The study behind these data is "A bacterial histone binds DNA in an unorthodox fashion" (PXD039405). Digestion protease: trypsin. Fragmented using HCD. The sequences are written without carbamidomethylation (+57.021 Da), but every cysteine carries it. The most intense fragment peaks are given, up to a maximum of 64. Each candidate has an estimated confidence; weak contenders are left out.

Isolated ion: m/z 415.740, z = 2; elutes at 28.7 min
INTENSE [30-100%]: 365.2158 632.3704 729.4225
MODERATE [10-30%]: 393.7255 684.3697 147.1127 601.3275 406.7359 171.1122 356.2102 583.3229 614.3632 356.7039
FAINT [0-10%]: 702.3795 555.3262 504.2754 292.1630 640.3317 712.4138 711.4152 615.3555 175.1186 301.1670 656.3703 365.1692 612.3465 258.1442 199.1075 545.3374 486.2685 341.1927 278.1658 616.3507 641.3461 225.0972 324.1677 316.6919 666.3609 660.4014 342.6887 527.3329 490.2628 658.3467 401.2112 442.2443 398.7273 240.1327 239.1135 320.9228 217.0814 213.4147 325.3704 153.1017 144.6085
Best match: TPSRLEK - secure, 99%
PTMs: none; Calculated monoisotopic mass: 829.4658 Da; Explained intensity: 76%; Taxon: Bdellovibrio bacteriovorus; Neutral mass: 829.465 Da; Order not fixed by the main ion series: none
Identified fragments:
y1 147.1127
y4 545.3374
y5 632.3704
y5++ 316.6919
y6 729.4225
y6++ 365.2158
b2 199.1075
b4 442.2443
b5 555.3262
b5++ 278.1658
b6 684.3697
b6++ 342.6887
y4-H2O 527.3329
y5-H2O 614.3632
y5-NH3 615.3555
y6-H2O 711.4152
y6-H2O++ 356.2102
y6-NH3++ 356.7039
b6-H2O 666.3609
a2 171.1122
a3 258.1442
a6 656.3703
prec-H2O++ 406.7359
internal PSR 341.1927
internal SRLE 486.2685
internal PSRLE 583.3229